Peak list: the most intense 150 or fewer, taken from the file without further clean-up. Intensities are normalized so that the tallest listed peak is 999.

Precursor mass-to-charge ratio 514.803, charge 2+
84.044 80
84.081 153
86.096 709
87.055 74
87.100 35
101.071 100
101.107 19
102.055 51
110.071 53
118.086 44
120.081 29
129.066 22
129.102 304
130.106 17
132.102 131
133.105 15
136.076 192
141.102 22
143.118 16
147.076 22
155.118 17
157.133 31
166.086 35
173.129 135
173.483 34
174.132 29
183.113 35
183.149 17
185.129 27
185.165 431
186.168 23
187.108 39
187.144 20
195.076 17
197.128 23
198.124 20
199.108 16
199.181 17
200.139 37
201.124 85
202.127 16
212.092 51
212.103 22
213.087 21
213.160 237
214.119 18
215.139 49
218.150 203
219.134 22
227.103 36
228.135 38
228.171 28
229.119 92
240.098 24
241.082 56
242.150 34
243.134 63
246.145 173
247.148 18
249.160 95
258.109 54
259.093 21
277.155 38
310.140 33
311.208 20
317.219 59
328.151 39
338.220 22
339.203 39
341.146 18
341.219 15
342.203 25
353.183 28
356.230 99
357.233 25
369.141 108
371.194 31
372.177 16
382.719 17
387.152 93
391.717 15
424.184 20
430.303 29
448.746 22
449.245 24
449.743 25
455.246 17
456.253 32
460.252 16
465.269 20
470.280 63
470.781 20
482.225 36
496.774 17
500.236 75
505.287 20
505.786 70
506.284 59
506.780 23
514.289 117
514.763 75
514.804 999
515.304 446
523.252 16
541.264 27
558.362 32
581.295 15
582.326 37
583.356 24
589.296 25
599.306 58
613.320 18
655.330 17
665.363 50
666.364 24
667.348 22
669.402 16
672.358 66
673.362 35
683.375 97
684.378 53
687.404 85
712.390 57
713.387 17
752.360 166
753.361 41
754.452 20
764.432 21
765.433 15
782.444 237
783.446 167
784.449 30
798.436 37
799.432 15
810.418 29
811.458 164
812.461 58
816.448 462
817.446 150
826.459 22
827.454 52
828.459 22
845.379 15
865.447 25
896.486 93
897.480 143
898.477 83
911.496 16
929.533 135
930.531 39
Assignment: VLEEQLVKA - confident
Monoisotopic mass: 1027.5914 Da
Share of listed intensity explained: 52%
Source protein: Alpha-(1,6)-fucosyltransferase (FUT8, Q9BYC5)
Observed mass: 1027.591 Da
Stretches of unproven order: none
Assignments:
* 84.04 = imm E-H2O
* 84.08 = imm K-NH3
* 86.10 = imm L/I
* 87.10 = imm L/I isotope
* 101.07 = imm Q
* 101.11 = imm K
* 102.06 = imm E
* 185.17 = a2+
* 186.17 = a2+ isotope
* 200.14 = y2-H2O+
* 201.12 = y2-NH3+
* 202.13 = y2-NH3+ isotope
* 213.16 = b2+
* 218.15 = y2+
* 317.22 = y3+
* 341.22 = int. QLV
* 342.20 = b3+
* 353.18 = int. EQL-H2O
* 369.14 = int. EEQ-H2O
* 371.19 = int. EQL
* 372.18 = int. LEE
* 387.15 = int. EEQ
* 430.30 = y4+
* 465.27 = y8++
* 470.28 = b8++
* 470.78 = b8++ isotope
* 500.24 = int. LEEQ
* 514.80 = p++
* 515.30 = p++ isotope
* 558.36 = y5+
* 581.30 = b5-H2O+
* 599.31 = b5+
* 687.40 = y6+
* 712.39 = b6+
* 713.39 = b6+ isotope
* 798.44 = y7-H2O+
* 799.43 = y7-H2O+ isotope
* 811.46 = b7+
* 812.46 = b7+ isotope
* 816.45 = y7+
* 817.45 = y7+ isotope
* 929.53 = y8+
* 930.53 = y8+ isotope

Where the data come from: Species of origin: Homo sapiens. Recorded for this sample: run type: fraction series; strain: SK-N-MC expressing HLA-A*02:01; material: cells; health: Ewing sarcoma; treatment: interferon gamma; dose: 100 IU/mL; time: 24 h; extract: HLA class I peptides (bb7.2 immunoprecipitation); fraction: 6. Protease treatment was omitted before the peptides were measured. Tandem mass spectra were obtained on Orbitrap Fusion by means of HCD fragmentation.